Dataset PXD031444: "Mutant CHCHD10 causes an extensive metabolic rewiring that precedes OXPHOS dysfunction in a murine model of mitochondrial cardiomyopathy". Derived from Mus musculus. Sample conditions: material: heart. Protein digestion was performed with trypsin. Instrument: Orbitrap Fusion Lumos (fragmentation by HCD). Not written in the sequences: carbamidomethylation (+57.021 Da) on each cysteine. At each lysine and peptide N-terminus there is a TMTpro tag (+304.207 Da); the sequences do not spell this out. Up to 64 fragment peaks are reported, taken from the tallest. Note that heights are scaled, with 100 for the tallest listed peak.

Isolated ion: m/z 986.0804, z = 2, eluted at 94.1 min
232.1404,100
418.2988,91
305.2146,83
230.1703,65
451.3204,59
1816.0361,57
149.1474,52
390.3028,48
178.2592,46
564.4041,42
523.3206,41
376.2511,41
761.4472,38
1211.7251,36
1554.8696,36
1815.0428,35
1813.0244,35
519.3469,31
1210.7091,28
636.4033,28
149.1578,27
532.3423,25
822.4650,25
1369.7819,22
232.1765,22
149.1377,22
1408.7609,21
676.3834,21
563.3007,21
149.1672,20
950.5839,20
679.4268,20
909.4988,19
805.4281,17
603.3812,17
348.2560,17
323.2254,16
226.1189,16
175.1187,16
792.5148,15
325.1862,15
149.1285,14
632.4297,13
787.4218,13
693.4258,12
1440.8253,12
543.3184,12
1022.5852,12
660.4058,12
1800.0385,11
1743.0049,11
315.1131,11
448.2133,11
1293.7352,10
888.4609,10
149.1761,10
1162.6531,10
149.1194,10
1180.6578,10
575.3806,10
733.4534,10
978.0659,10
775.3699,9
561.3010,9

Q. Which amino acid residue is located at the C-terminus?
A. Arginine [R].

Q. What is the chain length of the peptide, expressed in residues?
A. Residues: 16.

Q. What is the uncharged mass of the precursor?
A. Neutral mass = 2 × (m/z − 1.00728) = 1970.146 Da.

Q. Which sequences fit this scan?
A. INAGTPQVLLVLTDGR
ID confidence: 99%
Other possibilities: none

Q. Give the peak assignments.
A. y1 (175.1187) | y2 (232.1404) | whole tag (305.2146) | int(PQV) (325.1862) | a1 (390.3028) | b1 (418.2988) | y4 (448.2133) | b2 (532.3423) | y5 (561.3010) | a3 (575.3806) | b3 (603.3812) | b4 (660.4058) | y13-NH3²⁺ (676.3834) | a5 (733.4534) | b5 (761.4472) | y11 (1210.7091) | y12-H2O (1293.7352)

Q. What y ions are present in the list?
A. y1, y2, y4, y5 and y11.

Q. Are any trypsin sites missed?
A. None present.

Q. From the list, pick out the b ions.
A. b1, b2, b3, b4 and b5.